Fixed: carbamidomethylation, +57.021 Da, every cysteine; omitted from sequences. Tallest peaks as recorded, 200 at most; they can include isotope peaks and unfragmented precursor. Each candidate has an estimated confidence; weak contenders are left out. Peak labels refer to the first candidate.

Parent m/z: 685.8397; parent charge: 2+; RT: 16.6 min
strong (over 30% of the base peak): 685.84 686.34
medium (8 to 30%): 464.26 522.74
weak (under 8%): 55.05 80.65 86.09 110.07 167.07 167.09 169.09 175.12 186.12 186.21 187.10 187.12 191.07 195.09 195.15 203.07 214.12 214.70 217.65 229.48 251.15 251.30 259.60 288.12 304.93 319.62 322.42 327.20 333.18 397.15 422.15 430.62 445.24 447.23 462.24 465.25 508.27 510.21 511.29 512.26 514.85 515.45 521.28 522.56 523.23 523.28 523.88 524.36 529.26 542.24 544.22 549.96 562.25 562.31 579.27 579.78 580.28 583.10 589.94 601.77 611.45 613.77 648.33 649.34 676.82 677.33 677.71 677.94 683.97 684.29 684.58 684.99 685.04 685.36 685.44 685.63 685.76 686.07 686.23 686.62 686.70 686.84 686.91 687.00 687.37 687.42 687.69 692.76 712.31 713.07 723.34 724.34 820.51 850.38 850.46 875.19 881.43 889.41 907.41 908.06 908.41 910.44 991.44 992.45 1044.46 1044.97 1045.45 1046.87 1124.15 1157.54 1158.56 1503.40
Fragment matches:
175.12	y1+
333.18	y3+
462.24	y4+
648.33	y6+
850.38	y8+
907.41	y9+
1044.46	y10+
522.74	y10++
1157.54	y11+
579.27	y11++
214.12	b2+
327.20	b3+
464.26	b4+
521.28	b5+
723.34	b7+
889.41	y9-H2O+
447.23	b4-NH3+
186.12	a2+
676.82	p-H2O++
677.33	p-NH3++
685.84	p++
195.09	int(HG)
251.15	int(IH)
288.12	int(ESA)
397.15	int(HGSD)
86.09	L/I immonium
110.07	H immonium
649.34	y6+ 13C
686.34	p++ 13C
686.84	p++ 13C2
724.34	b7+ 13C
908.41	y9+ 13C
1045.45	y10+ 13C
Call: NVIHGSDSVESAR
Assignment confidence: firm, 99%
Chemical formula: C55H91N19O22 | Theoretical neutral mass: 1369.6586 Da | Matched intensity: 77% | Bonds covered: 8 of 12 | Measured neutral mass: 1369.665 Da | Order taken from the database: N1-V2, S6-D7, S8-V9, S11-A12

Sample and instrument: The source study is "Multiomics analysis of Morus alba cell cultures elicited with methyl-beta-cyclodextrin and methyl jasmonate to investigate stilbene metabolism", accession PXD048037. The origin of the sample is Morus alba. Recorded for this sample: material: suspension culture cells; extract: total protein, phenol extraction, tryptic digest. Proteins were subjected to digestion with trypsin. MS2 spectra: CID, acquired on 6550 iFunnel Q-TOF LC/MS.